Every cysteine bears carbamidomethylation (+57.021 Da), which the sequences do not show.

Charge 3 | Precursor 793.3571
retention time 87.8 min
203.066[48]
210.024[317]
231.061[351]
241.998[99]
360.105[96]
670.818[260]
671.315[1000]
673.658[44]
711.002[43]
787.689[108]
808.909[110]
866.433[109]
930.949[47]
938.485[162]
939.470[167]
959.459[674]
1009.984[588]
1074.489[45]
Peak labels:
808.91,y13++
866.43,y14++ +D
930.95,y15++ +E
959.46,y16++ +G
1009.98,y17++ +T
673.66,y17+++
1074.49,y18++ +E
231.06,b2 +DD
360.11,b3 +E
203.07,a2
787.69,precursor-NH3+++
Hits:
#1 DDETGEDLIQRDDDKEETVR (90%)
PTMs: none | Error: -0.9 ppm | Cleavages seen: 6 of 19 | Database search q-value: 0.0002 | Protein match: Adenylate kinase (adk, P0A136) | Protein positions: 146-165

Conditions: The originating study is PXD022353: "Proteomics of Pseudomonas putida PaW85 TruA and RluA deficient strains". The sample was taken from Pseudomonas putida KT2440. Sample details: strain: PaW85 (KT2440 isogenic); material: whole cells; genotype: truA deletion; medium: M9 glucose + casamino acids; time: mid-log phase. Protein cleavage by trypsin. Note that the instrument was LTQ Orbitrap XL.